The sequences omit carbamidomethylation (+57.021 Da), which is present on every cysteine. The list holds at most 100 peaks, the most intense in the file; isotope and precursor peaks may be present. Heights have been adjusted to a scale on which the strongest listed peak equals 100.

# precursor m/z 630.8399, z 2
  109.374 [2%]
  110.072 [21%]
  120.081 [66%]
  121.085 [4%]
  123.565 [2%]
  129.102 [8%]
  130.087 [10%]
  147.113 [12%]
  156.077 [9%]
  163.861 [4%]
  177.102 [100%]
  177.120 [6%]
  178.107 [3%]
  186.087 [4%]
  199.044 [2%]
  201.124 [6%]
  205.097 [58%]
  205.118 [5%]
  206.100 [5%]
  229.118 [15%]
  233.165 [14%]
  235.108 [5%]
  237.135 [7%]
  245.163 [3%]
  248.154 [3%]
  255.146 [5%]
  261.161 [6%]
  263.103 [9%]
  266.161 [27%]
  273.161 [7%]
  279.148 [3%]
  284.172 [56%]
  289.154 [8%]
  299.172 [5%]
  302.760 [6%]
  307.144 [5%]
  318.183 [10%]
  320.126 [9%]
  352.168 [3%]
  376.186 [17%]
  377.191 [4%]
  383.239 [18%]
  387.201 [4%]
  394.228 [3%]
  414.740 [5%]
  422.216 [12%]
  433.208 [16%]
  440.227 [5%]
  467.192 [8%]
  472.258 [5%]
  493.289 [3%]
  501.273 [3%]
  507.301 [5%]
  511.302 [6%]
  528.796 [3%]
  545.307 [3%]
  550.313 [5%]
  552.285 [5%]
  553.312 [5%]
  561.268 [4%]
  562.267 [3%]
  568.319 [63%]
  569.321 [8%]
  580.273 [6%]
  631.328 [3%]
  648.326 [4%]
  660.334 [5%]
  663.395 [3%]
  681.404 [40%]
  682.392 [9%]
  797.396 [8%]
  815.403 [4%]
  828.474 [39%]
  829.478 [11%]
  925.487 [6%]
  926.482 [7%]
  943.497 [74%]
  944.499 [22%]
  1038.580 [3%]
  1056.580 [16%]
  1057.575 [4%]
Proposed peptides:
1. GFIDFIGQVHK: secure, 99%
PTMs: none; Calculated monoisotopic mass: 1259.6663 Da; Mass error: -0.8 ppm; Cleavages seen: 9 of 10; Measured neutral mass: 1259.665 Da; Termini: one end was not made by the enzyme
Interpreted peaks:
imm(H) 110.072
imm(F) 120.081
imm(F) iso1 121.085
y1-H2O 129.102
y1-NH3 130.087
y1 147.113
a2 177.102
a2 iso1 178.107
GQ internal 186.087
ID-CO internal 201.124
b2 205.097
b2 iso1 206.100
ID internal 229.118
FI-CO internal 233.165
DF-CO internal 235.108
VH internal 237.135
FI internal 261.161
DF internal 263.103
y2-H2O 266.161
y2 284.172
IGQ internal 299.172
b3 318.183
FID internal 376.186
FID internal iso1 377.191
y3 383.239
y7 2+ 414.740
GQVH internal 422.216
b4 433.208
y8 2+ 472.258
y4-H2O 493.289
y4 511.302
y9 2+ 528.796
a5 552.285
y5 568.319
y5 iso1 569.321
b5 580.273
y6 681.404
y7 828.474
y7 iso1 829.478
y8-H2O 925.487
y8-NH3 926.482
y8 943.497
y8 iso1 944.499
y9-H2O 1038.580
y9 1056.580
y9 iso1 1057.575

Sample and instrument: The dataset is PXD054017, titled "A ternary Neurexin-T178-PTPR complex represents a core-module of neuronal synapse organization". The study's record names Mus musculus and Rattus norvegicus. Recorded for this sample: genotype: T178B knockdown (shRNA); treatment: affinity purification with anti-PTPRS; method: Q Exactive HF-X, HCD top25. Proteolysis was carried out with trypsin.